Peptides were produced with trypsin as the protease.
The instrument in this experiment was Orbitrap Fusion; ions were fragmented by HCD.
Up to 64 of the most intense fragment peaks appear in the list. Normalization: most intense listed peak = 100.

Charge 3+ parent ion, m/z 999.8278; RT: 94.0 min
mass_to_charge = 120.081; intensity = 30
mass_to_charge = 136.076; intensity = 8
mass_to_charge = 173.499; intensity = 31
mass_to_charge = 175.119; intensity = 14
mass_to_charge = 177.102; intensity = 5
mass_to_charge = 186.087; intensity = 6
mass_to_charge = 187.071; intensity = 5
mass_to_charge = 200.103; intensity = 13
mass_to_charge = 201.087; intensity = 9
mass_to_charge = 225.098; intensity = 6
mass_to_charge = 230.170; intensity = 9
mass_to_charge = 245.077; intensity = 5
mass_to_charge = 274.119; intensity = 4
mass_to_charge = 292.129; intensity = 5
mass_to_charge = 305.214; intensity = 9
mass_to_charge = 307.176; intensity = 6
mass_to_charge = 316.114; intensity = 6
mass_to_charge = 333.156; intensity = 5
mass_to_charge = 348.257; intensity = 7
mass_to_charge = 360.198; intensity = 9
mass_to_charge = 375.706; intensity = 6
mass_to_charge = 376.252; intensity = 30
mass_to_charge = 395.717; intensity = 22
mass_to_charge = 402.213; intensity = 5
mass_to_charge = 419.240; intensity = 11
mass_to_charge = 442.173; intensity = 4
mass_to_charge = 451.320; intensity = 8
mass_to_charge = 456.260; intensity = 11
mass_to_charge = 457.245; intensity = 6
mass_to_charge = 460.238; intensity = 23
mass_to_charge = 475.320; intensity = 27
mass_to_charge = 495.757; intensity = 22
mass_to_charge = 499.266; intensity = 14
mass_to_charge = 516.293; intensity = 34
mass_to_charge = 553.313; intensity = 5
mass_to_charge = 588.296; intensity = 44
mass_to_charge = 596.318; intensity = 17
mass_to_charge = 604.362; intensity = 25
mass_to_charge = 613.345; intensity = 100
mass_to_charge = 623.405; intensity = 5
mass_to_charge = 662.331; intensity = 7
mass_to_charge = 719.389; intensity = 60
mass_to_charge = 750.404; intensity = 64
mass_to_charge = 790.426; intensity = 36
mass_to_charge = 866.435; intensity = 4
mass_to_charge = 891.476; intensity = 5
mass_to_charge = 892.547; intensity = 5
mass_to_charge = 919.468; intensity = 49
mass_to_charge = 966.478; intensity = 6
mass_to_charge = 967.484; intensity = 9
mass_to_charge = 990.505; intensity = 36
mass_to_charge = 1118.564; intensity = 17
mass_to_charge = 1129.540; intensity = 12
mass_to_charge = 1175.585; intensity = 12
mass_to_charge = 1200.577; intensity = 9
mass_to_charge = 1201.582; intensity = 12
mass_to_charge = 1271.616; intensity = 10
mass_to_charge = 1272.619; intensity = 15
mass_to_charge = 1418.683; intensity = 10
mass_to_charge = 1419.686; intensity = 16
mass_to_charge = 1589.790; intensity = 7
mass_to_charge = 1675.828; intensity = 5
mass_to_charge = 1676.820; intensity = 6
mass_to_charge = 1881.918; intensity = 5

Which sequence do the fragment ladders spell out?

Charge 3+ and m/z 999.8278 put the neutral mass of the precursor at 2996.462 Da.

y ladder, read from the C-terminal end, beginning with water plus a proton (19.018):
y1 175.119: +156.101 = R
y3 419.240: +244.121 = perhaps F + P, or L/I + M (order unknown)
y4 516.293: +97.053 = P
y5 613.345: +97.052 = P
y6 750.404: +137.059 = H
y8 966.478: +216.074 = perhaps D + T, or E + S (order unknown)
y9 1129.540: +163.062 = Y
y10 1200.577: +71.037 = A
y11 1271.616: +71.039 = A
y12 1418.683: +147.067 = F
y? 1675.828: +257.145 = perhaps R + T (order unknown)
From the last y ion to the intact peptide (MH+): 1321.64 = a gap that this step does not resolve

b ladder from the N-terminus, baseline proton = 1.007:
b1 376.252: +375.245 = A with the terminal +304.21
b2 475.320: +99.068 = V
b3 604.362: +129.042 = E
b4 719.389: +115.027 = D
b5 790.426: +71.037 = A
b6 919.468: +129.042 = E
b7 990.505: +71.037 = A
b8 1118.564: +128.059 = Q
b9 1175.585: +57.021 = G

Between the cleavages of b 1175.585 and y 1675.828, by the precursor mass: 147.06 = F

Sequence with mass gaps: (tmtpro)-AVEDAEAQGF<gap 257.145>FAAY<gap 216.074>HPP<gap 244.121>R.

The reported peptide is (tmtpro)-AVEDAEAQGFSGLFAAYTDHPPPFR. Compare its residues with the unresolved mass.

- SGL: calculated 257.138, observed 257.145
- TD: calculated 216.075, observed 216.074
- PF: calculated 244.121, observed 244.121
The peptide's calculated mass is 2996.463 Da.

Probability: 0.99
Matched peaks: y1+ (175.119), y3+ (419.240), y4+ (516.293), y5+ (613.345), y5++ (307.176), y6+ (750.404), y6++ (375.706), y8+ (966.478), y9+ (1129.540), y10+ (1200.577), y11+ (1271.616), y12+ (1418.683), y15+ (1675.828), b1+ (376.252), b2+ (475.320), b3+ (604.362), b4+ (719.389), b5+ (790.426), b6+ (919.468), b7+ (990.505), b8+ (1118.564), b9+ (1175.585), y3-NH3+ (402.213), y4-NH3+ (499.266), y5-NH3+ (596.318), a1+ (348.257), a6+ (891.476), int. QG (186.087), int. DA (187.071), int. AQ (200.103), int. AE (201.087), int. ED (245.077), int. GFS-H2O (274.119), int. GFS (292.129), int. EDA (316.114), int. QGF (333.156), F immonium (120.081), Y immonium (136.076), cleaved tag (305.214), y10+ isotope (1201.582), y11+ isotope (1272.619), y12+ isotope (1419.686), y15+ isotope (1676.820)